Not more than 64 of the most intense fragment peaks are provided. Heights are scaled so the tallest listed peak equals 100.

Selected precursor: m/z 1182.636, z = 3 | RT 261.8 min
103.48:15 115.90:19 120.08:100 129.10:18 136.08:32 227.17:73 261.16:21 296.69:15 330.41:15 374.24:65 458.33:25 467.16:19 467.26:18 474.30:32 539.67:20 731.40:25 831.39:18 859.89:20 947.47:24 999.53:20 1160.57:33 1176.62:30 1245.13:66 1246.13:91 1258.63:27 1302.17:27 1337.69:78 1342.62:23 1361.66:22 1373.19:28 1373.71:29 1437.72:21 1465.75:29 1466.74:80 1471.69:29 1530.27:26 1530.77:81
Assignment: ILFLGAGEAALGIANLIVMSMVEN[+0.9840]GLSEQEAQKK
Estimated probability: 85%
Modified residues: deamidation on N24; Elemental formula: C156H261N39O50S2; Cleavages seen: 12 of 33; Organism: Homo sapiens; Measured neutral mass: 3544.886 Da
Assignments: 474.30 [y4]; 731.40 [y6]; 947.47 [y8]; 1361.66 [y12]; 1160.57 [y21++]; 1302.17 [y24++]; 1337.69 [y25++]; 1373.19 [y26++]; 1437.72 [y27++]; 1530.27 [y30++]; 227.17 [b2]; 374.24 [b3]; 129.10 [y1-H2O]; 831.39 [y15-NH3++]; 1176.62 [prec-H2O+++]; 261.16 [LF internal]; 120.08 [immonium F]; 1530.77 [y30++ M+1]

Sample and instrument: Taxon: Homo sapiens. Experimental condition: strain: HCT116; material: cells; medium: SILAC RPMI 1640 with dialysed fetal bovine serum; method: triple SILAC, Q Exactive DDA Top12 proteome. The peptides come from proteins digested with trypsin. Fragmentation: HCD.